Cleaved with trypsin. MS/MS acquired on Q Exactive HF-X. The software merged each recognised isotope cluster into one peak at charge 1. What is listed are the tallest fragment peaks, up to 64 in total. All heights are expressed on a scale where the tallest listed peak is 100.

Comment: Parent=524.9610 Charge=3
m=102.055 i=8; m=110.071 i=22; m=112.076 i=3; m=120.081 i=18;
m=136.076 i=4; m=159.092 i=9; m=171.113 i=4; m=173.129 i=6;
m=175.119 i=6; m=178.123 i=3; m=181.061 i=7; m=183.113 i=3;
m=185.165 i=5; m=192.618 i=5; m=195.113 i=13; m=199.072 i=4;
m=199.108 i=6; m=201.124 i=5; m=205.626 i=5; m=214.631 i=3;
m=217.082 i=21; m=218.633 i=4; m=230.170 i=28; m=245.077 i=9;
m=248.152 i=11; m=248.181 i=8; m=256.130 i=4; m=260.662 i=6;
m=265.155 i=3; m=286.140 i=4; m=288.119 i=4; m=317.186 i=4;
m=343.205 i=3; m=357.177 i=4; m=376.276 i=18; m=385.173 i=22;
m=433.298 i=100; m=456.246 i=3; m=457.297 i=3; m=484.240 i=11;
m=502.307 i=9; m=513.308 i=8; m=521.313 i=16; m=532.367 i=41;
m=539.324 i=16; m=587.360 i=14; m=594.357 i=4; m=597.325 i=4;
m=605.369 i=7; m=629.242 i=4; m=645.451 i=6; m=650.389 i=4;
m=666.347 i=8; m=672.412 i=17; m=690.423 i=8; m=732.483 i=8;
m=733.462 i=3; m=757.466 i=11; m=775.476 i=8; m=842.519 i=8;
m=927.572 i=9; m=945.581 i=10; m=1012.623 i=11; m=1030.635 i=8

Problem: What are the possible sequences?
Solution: {"DEPTGEVLSLVGK[TMT6plex]": "99%"}

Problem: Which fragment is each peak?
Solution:
102.055: immonium E
217.082: a2
230.170: tag ion
245.077: b2
256.130: int. PTG
286.140: int. GEV
288.119: int. TGE
376.276: y1
385.173: int. EPTG
433.298: y2
484.240: int. PTGEV
532.367: y3
597.325: int. PTGEVL
629.242: b6
645.451: y4
732.483: y5

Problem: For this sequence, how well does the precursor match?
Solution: By calculation the m/z is 524.9609, which means an error of +0.1 ppm.

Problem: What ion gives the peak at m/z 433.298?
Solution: What appears at m/z 433.298 is y2, namely the last 2 residues (GK), charge 1+.

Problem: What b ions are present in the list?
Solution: b2 and b6.

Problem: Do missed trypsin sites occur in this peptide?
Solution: The peptide contains none.